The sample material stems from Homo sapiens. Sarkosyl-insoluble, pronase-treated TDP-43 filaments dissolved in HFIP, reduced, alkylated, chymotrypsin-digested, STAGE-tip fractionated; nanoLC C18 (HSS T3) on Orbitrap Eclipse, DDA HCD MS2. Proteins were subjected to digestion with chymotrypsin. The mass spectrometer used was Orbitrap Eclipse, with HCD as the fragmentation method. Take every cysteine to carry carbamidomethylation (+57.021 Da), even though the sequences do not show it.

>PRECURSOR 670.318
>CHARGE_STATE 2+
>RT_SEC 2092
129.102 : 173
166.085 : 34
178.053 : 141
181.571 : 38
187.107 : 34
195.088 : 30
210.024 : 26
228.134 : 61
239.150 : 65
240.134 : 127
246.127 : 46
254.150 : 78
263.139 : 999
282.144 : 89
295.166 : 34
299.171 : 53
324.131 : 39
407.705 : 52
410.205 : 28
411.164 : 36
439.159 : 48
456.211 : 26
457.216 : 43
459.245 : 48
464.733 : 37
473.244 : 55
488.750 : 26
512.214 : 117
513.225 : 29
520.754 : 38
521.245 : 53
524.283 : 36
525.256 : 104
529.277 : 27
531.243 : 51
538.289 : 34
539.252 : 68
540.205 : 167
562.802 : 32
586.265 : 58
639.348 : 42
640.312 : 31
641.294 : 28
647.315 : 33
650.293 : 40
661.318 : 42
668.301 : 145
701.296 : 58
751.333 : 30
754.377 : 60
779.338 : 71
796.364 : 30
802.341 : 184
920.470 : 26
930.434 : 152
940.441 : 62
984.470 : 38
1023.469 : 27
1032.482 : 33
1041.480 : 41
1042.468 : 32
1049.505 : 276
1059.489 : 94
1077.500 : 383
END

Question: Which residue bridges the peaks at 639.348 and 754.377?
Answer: The spacing comes out at 115.029. That corresponds to aspartate (D), residue mass 115.027.

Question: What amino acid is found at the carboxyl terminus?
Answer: Phenylalanine, i.e. F.

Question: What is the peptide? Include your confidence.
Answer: (-17.03)-QAVQKTDEGHPF (prob. 0.99)

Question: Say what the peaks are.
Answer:
* 166.085 = y1
* 263.139 = y2
* 457.216 = y4
* 586.265 = y5
* 701.296 = y6
* 802.341 = y7
* 930.434 = y8
* 282.144 = b3
* 410.205 = b4
* 639.348 = b6
* 754.377 = b7
* 940.441 = b9
* 1077.500 = b10
* 539.252 = b10++
* 1041.480 = y9-NH3
* 521.245 = y9-NH3++
* 1059.489 = b10-H2O
* 254.150 = a3
* 1049.505 = a10
* 661.318 = precursor-H2O++
* 195.088 = int GH
* 228.134 = int VQ
* 299.171 = int AVQ
* 324.131 = int EGH
* 439.159 = int DEGH

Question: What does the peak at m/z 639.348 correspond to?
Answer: You are looking at b6 at m/z 639.348, which corresponds to the first 6 residues (QAVQKT), charge 1+.

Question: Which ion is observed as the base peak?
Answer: That's y2 at m/z 263.139, in other words the last 2 residues (PF), charge 1+.

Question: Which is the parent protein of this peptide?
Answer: Reticulon-1 (RTN1, Q16799), residues 646 to 657.